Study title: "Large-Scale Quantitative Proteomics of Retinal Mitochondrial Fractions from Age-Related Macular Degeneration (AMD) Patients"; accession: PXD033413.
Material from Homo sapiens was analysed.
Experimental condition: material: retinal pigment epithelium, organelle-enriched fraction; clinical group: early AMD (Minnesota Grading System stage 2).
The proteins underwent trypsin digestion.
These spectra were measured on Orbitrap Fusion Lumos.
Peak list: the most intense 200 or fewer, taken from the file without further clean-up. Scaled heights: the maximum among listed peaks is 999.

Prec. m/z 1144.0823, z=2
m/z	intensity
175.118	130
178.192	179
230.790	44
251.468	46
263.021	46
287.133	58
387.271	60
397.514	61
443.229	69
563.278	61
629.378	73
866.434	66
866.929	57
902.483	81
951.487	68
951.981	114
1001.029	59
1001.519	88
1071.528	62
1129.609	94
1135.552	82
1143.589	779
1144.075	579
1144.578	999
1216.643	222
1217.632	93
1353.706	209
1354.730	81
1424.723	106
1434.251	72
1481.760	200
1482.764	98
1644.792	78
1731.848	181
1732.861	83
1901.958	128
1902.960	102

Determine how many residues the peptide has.
Residues: 22.

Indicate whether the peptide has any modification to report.
Affirmative: carbamidomethylation on C16.

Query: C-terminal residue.
Arginine, symbol R.

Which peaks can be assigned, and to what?
y1 (175.118), y3 (387.271), y5 (629.378), y7 (902.483), y9 (1129.609), y10 (1216.643), y11 (1353.706), y12 (1424.723), y13 (1481.760), y14 (1644.792), y15 (1731.848), y15 2+ (866.434), y17 (1901.958), y17 2+ (951.487), y18 2+ (1001.029), b4 (287.133), b6 (443.229), b12 (1071.528), precursor-NH3 2+ (1135.552), precursor 2+ (1144.075), y15 2+ isotope (866.929), y17 2+ isotope (951.981), precursor 2+ isotope (1144.578), y13 isotope (1482.764), y15 isotope (1732.861), y17 isotope (1902.960)

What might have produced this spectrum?
ASGAVGLSYGAHSNLC[+57.0215]INQLVR (prob. 99%)